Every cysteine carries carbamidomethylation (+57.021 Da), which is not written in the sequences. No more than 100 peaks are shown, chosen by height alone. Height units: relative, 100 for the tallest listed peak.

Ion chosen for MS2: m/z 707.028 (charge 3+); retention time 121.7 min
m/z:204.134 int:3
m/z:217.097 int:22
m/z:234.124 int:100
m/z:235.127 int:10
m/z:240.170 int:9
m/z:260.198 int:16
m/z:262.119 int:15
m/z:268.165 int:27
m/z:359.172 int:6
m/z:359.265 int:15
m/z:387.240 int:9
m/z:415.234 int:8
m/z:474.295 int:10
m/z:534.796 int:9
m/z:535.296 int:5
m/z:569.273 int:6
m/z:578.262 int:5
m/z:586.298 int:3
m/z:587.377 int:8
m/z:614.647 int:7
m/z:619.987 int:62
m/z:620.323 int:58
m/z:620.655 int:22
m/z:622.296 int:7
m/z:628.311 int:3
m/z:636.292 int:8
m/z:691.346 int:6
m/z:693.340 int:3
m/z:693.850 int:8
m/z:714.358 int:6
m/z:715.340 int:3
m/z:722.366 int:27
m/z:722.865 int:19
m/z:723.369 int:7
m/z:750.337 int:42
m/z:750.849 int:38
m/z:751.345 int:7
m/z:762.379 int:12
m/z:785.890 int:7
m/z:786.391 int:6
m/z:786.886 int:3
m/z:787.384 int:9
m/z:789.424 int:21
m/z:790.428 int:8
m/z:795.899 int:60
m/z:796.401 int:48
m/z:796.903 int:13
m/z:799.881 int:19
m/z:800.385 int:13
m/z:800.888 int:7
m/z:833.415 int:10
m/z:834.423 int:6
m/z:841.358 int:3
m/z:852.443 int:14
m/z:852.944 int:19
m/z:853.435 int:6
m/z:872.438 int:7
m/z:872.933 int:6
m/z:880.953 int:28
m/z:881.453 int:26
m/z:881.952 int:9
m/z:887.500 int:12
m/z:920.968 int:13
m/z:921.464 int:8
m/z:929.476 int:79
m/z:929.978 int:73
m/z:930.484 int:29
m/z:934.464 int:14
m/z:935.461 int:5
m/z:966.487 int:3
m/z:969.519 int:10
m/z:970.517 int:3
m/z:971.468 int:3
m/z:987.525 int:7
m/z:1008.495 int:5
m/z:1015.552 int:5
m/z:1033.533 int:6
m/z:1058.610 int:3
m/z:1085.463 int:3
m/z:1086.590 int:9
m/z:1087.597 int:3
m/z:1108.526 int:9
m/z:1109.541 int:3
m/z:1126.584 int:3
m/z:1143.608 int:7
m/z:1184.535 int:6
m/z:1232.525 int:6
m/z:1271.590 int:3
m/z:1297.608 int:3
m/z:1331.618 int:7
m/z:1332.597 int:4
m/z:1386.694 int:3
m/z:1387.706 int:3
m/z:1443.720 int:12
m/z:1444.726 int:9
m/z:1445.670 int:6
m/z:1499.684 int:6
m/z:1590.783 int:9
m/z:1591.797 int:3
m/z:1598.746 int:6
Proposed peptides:
  NFPGIFGNQ[Deamidated]QQHYLDVIK [75%]
  NFPGIFGN[Deamidated]QQQHYLDVIK [20%]
  NFPGIFGNQQ[Deamidated]QHYLDVIK [5%]
Too few site-determining ions to place the modification firmly.
From protein: Importin-5 (IPO5, O00410)
Observed mass: 2118.062 Da
Fragment annotation, taking the likeliest candidate: a2+ 234.124 | y16++ 929.476 | y16++ isotope 929.978 | y16+++ 619.987 | y13++ 795.899 | y16+++ isotope 620.323 | y13++ isotope 796.401 | y16++ 2nd isotope 930.484 | y15++ 880.953 | int PGI 268.165 | y12++ 722.366 | y15++ isotope 881.453 | y16+++ 2nd isotope 620.655 | y12++ isotope 722.865 | y14++ isotope 852.944 | y2+ 260.198 | y3+ 359.265 | b2+ 262.119 | y14++ 852.443 | y13++ 2nd isotope 796.903 | y16-NH3++ 920.968 | y12+ 1443.720 | y7+ 887.500 | y4+ 474.295 | a2+ isotope 235.127 | y15++ 2nd isotope 881.952 | y12+ isotope 1444.726 | y13-NH3++ 787.384 | y13+ 1590.783 | int FPGI 415.234 | y5+ 587.377 | y16-NH3++ isotope 921.464 | y11++ 693.850 | y9+ 1143.608 | y15-NH3++ 872.438 | y12++ 2nd isotope 723.369 | b3+ 359.172 | y15-NH3++ isotope 872.933 | y8+ 1015.552 | y13+ isotope 1591.797 | y9-NH3+ 1126.584 | y11+ 1386.694 | y10-NH3++ 628.311 | y11+ isotope 1387.706 | int PGIFGN 586.298

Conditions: Sampled organism(s): Homo sapiens. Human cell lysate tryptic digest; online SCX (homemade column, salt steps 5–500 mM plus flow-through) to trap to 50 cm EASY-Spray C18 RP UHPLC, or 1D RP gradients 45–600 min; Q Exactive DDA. Experimental condition: run type: fraction series; material: cell lysate tryptic digest; method: 2D SCX-RP UHPLC-MS/MS, long gradients; fraction: SCX 100 mM salt step. Method used for fragmentation: HCD.